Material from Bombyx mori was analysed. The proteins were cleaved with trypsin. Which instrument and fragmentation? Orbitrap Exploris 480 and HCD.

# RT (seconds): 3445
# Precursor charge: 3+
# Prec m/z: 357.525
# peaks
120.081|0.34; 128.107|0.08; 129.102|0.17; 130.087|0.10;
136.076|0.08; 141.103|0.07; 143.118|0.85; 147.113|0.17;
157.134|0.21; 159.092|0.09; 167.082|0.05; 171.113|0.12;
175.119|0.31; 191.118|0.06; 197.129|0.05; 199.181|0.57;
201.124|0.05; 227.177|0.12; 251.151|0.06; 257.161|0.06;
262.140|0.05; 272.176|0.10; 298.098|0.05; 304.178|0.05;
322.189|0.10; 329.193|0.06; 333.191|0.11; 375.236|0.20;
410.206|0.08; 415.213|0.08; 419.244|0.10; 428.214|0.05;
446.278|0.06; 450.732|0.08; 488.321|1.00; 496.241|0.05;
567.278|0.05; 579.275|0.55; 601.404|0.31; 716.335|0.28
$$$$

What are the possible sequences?
GLALHC(cam)MIR
ID confidence: confident

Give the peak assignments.
175.119 (y1), 419.244 (y3), 579.275 (y4), 716.335 (y5), 415.213 (y6 2+), 450.732 (y7 2+), 171.113 (b2), 143.118 (a2), 322.189 (internal-ALH)

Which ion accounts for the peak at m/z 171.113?
The peak at m/z 171.113 is the ion b2, which here means the first 2 residues (GL), charge 1+.

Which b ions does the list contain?
b2.

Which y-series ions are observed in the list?
y1, y3, y4, y5, y6 and y7.